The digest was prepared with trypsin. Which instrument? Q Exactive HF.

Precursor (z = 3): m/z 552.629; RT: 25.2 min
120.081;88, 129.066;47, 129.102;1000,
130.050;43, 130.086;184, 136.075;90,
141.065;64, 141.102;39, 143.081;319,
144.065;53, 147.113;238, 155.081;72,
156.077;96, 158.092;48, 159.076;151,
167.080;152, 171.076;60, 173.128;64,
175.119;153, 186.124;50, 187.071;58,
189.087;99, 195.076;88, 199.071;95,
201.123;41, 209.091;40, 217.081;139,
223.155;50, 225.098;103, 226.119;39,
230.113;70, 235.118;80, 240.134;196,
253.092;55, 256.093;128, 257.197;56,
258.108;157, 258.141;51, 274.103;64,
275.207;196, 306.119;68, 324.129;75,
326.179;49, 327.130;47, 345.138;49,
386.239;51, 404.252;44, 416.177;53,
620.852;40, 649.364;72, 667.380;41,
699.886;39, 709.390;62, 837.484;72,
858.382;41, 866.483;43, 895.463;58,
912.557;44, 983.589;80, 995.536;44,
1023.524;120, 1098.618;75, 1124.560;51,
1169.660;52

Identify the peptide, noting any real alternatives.
AADTGAADAVRGPVEKK - firm

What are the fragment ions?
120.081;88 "n/a", 129.066;47 "n/a", 129.102;1000 "y1-H2O",
130.050;43 "n/a", 130.086;184 "y1-NH3", 136.075;90 "n/a",
141.065;64 "n/a", 141.102;39 "n/a", 143.081;319 "b2",
144.065;53 "n/a", 147.113;238 "y1", 155.081;72 "n/a",
156.077;96 "n/a", 158.092;48 "n/a", 159.076;151 "n/a",
167.080;152 "n/a", 171.076;60 "n/a", 173.128;64 "n/a",
175.119;153 "n/a", 186.124;50 "n/a", 187.071;58 "n/a",
189.087;99 "n/a", 195.076;88 "n/a", 199.071;95 "n/a",
201.123;41 "n/a", 209.091;40 "n/a", 217.081;139 "n/a",
223.155;50 "n/a", 225.098;103 "n/a", 226.119;39 "n/a",
230.113;70 "a3", 235.118;80 "n/a", 240.134;196 "n/a",
253.092;55 "n/a", 256.093;128 "int. DTG-H2O", 257.197;56 "y2-H2O",
258.108;157 "b3", 258.141;51 "n/a", 274.103;64 "int. DTG",
275.207;196 "y2", 306.119;68 "n/a", 324.129;75 "n/a",
326.179;49 "n/a", 327.130;47 "n/a", 345.138;49 "int. ADTG",
386.239;51 "y3-H2O", 404.252;44 "y3", 416.177;53 "b5",
620.852;40 "y12^2", 649.364;72 "y13^2", 667.380;41 "n/a",
699.886;39 "y14^2", 709.390;62 "n/a", 837.484;72 "n/a",
858.382;41 "n/a", 866.483;43 "n/a", 895.463;58 "n/a",
912.557;44 "y8", 983.589;80 "y9", 995.536;44 "n/a",
1023.524;120 "n/a", 1098.618;75 "y10", 1124.560;51 "n/a",
1169.660;52 "y11"

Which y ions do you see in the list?
y1, y2, y3, y8, y9, y10, y11, y12, y13 and y14.

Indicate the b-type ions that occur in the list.
b2, b3 and b5.

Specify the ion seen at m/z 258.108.
The ion b3 gives the peak at m/z 258.108; it corresponds to the first 3 residues (AAD), charge 1+.